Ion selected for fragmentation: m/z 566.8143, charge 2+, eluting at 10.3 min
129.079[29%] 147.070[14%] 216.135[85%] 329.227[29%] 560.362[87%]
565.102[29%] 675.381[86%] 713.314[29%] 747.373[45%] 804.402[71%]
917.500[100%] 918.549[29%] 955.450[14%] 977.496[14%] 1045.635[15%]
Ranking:
1. SKIEDGTVKR (0.99)
Formula: C47H85N15O17
Monoisotopic mass: 1131.6248 Da
Precursor mass error: -9.5 ppm
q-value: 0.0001
Precursor neutral mass: 1131.614 Da
Peaks accounted for: y5 (560.36) | y6 (675.38) | y7 (804.40) | y8 (917.50) | y9 (1045.64) | b2 (216.14) | b3 (329.23)

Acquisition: The proteins underwent trypsin digestion.